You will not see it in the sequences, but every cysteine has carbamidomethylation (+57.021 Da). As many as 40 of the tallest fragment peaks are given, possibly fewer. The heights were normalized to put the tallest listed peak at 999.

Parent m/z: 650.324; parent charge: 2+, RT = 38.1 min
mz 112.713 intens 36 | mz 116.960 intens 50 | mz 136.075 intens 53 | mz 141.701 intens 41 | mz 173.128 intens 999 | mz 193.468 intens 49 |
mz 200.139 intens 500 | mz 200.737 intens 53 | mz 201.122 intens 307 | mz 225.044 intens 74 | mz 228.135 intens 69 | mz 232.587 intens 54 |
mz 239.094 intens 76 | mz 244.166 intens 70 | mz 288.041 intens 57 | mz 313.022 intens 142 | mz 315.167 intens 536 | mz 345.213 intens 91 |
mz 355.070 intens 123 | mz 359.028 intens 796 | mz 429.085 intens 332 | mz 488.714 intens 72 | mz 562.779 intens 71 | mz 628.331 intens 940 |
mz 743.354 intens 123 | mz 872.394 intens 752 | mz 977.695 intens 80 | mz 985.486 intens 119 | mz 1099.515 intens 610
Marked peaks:
244.166  y2
345.213  y3
628.331  y6
743.354  y7
872.394  y8
985.486  y9
1099.515  y10
201.122  b2
315.167  b3
173.128  a2
200.139  int NI-CO
228.135  int NI
Proposed peptides:
1. TVNIEDPGETPK: 0.99
PTMs: none | Explained intensity: 70% | Bonds covered: 7 of 11 | Source protein: Protein YIPF1 (YIPF1, Q9Y548) | Residues: 27-38 | Protein's organism: Homo sapiens | Precursor neutral mass: 1298.633 Da | Order not fixed by the main ion series: T1-V2, P7-E9, P11-K12

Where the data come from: The biological source of the sample is Homo sapiens. Fragmentation | HCD.